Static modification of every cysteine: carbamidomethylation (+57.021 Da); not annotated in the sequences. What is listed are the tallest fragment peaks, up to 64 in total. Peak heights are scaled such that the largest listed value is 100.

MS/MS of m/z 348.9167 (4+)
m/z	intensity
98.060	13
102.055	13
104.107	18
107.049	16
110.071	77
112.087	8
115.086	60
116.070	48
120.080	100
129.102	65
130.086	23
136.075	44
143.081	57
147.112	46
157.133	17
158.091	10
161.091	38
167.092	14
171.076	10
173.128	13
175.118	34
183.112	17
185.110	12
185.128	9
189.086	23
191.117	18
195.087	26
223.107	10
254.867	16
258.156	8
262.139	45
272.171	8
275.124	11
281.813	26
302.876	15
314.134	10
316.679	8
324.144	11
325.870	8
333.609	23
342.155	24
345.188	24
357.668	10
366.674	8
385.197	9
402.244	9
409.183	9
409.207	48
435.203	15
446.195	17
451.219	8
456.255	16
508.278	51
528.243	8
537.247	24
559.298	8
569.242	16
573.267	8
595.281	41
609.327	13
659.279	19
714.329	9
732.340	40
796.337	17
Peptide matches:
* IAAFGHHSYSM(ox)R | confident
Mods: oxidation on M11 | Molecular formula: C61H89N19O17S | Theoretical neutral mass: 1391.6405 Da | Explained intensity: 35% | Species: Mus musculus | Measured neutral mass: 1391.638 Da | Order not shown by the fragments: I1-A2, F4-H6, S8-Y9, S10-M11
Annotated peaks: 175.118 is y1; 409.183 is y3; 659.279 is y5; 796.337 is y6; 569.242 is y9(2+); 185.128 is b2; 158.091 is y1-NH3; 258.156 is y2-CH4SO; 345.188 is y3-CH4SO; 595.281 is y5-CH4SO; 732.340 is y6-CH4SO; 537.247 is y9-CH4SO(2+); 157.133 is a2; 342.155 is internal FGH; 110.071 is imm(H); 112.087 is imm(R-NH3); 120.080 is imm(F); 136.075 is imm(Y)

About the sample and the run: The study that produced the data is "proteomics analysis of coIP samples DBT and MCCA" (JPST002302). Source organism: Mus musculus. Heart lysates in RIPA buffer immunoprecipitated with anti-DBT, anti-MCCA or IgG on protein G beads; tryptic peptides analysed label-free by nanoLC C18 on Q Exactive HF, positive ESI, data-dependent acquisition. Recorded for this sample: treatment: anti-DBT antibody pull-down. Digestion of the proteins employed trypsin. Acquired with HCD fragmentation.